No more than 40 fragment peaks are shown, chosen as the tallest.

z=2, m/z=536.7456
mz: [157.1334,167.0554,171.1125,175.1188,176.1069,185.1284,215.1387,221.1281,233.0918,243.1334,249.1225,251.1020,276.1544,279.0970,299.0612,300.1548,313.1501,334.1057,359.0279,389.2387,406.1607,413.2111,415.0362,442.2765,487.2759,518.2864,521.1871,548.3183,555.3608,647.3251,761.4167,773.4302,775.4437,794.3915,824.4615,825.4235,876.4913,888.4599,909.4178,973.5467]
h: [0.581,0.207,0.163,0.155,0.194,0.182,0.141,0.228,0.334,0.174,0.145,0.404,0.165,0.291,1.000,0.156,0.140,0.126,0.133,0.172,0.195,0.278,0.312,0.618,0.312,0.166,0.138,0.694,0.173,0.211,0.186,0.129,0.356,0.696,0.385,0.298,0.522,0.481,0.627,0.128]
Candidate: YDFEEIEK
Certainty: secure
Close rivals: none found
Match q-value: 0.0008 | Protein match: Large ribosomal subunit protein uL2 (rplB, O66434) | Species: Aquifex aeolicus | Neutral mass: 1071.477 Da | Peptide ends: one end was not made by the enzyme
Assigned peaks:
mz,ion
276.1544,y2
389.2387,y3
518.2864,y4
647.3251,y5
794.3915,y6
909.4178,y7
279.0970,b2
251.1020,a2
406.1607,int FEE
521.1871,int DFEE

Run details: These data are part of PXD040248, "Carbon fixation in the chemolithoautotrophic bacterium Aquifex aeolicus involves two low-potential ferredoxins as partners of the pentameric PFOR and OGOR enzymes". The sample analysed here came from Aquifex aeolicus. Recorded for this sample: strain: VF5; material: cells; medium: SME mineral medium with thiosulfate under H2/CO2; time: late exponential phase; extract: total protein extract (5% SDS), S-Trap digestion. The digesting enzyme was trypsin. Instrument: Q Exactive (fragmentation by HCD).